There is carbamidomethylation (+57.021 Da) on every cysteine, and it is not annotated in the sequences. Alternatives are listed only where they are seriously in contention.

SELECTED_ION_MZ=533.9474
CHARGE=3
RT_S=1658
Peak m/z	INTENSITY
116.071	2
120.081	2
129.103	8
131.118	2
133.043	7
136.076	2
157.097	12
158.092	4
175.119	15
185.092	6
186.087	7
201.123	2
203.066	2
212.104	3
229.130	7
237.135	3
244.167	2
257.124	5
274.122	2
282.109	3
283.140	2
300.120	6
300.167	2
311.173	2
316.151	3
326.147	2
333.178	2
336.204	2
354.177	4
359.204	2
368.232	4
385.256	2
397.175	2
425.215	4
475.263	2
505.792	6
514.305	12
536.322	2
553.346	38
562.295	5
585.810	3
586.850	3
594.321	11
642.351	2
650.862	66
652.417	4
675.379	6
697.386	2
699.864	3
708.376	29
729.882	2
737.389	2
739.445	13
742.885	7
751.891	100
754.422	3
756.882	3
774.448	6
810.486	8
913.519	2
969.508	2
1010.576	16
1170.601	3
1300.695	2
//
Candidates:
1. PSDLCPRVLSTQAR, very strong, 99%
Modifications: only the fixed ones
Molecular formula: C66H114N22O22S
Monoisotopic mass: 1598.8199 Da
Precursor mass error: +0.3 ppm
Backbone bonds with an ion: 10 of 13
Neutral mass: 1598.820 Da
Order not fixed by the main ion series: P6-R7, T11-A13
Assigned peaks:
  133.043 C(cam) immonium
  157.097 a2
  158.092 y1-NH3
  175.119 y1
  185.092 b2
  201.123 internal LS
  203.066 internal SD
  229.130 y2-NH3
  274.122 internal LC
  282.109 b3-H2O
  300.120 b3
  316.151 internal SDL
  475.263 y4
  505.792 y9-NH3(2+)
  514.305 y9(2+)
  553.346 internal PRVLS
  562.295 y5
  585.810 y10-NH3(2+)
  594.321 y10(2+)
  642.351 y11-NH3(2+)
  650.862 y11(2+)
  675.379 y6
  699.864 y12-NH3(2+)
  708.376 y12(2+)
  742.885 y13-H2O(2+)
  751.891 y13(2+)
  774.448 y7
  913.519 y8-NH3
  1010.576 y9-NH3
  1170.601 y10-NH3

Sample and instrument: Experimental condition: run type: standard. The peptide ions were fragmented by HCD. No biological sample was used; the peptides were synthesised.